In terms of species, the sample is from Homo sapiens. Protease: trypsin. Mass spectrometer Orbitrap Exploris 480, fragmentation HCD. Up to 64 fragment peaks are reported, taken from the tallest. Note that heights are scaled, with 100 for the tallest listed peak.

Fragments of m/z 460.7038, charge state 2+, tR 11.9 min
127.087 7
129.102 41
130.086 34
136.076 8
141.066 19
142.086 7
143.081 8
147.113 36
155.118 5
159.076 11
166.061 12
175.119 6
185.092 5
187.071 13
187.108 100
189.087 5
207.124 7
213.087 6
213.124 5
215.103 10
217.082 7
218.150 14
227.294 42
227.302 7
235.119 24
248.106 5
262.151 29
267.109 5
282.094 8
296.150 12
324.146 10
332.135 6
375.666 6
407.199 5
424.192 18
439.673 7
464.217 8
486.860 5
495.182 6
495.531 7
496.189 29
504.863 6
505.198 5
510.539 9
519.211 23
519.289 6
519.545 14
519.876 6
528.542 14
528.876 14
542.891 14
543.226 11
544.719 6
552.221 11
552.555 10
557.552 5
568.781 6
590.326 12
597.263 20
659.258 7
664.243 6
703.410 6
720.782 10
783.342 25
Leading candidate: HWGYDSR
Posterior probability: 0.35
Alternatives: another sequence or form [0.65]
What each peak is: 175.119: y_1; 262.151: y_2; 597.263: y_5; 783.342: y_6; 324.146: b_2; 659.258: b_5; 296.150: a_2; 136.076: imm. Y